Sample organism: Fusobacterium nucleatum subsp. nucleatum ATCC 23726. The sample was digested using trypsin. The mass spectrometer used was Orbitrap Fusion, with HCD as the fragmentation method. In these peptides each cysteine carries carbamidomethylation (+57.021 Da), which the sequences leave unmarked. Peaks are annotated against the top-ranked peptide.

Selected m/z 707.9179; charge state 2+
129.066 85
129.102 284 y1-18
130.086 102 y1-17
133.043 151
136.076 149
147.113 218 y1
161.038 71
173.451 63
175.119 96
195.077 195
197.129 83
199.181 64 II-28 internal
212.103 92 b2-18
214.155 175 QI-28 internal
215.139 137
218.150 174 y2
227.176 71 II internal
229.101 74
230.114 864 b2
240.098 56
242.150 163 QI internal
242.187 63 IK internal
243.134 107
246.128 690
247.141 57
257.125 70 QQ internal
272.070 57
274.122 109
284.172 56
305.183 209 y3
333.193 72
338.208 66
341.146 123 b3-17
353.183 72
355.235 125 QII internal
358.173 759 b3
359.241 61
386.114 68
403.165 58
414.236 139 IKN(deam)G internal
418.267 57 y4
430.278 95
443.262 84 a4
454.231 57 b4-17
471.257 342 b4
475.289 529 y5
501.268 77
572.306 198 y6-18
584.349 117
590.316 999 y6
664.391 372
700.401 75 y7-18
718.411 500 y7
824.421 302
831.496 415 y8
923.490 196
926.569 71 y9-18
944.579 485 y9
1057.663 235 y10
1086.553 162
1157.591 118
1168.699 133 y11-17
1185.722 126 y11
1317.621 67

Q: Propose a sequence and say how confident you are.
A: TQQIIIKN(deam)GLSAK 0.99